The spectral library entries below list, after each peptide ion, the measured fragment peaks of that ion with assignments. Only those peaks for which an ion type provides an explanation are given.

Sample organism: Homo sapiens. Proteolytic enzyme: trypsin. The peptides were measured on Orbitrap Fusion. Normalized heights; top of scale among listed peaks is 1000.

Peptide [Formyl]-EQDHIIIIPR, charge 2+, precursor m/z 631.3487
110.071, 319 immonium H; 158.045, 41 b1; 175.119, 151 y1; 223.156, 56 internal HI-CO; 225.099, 48 internal DH-CO
227.178, 32 internal II; 251.151, 68 internal HI; 253.094, 68 internal DH; 255.146, 165 y2-NH3; 272.173, 372 y2
286.104, 69 b2; 385.258, 255 y3; 431.290, 207 y7^2+; 488.807, 27 y8^2+; 498.344, 342 y4
510.198, 325 a4; 520.184, 35 b4-H2O; 521.166, 55 b4-NH3; 538.194, 723 b4; 543.830, 53 y9-H2O^2+
611.429, 1000 y5; 622.348, 190 precursor-H2O^2+; 622.847, 205 precursor-NH3^2+; 633.275, 39 b5-H2O; 651.279, 320 b5
724.514, 551 y6; 764.364, 279 b6; 861.577, 147 y7; 877.448, 164 b7; 976.611, 107 y8
990.536, 55 b8
Certainty: highly likely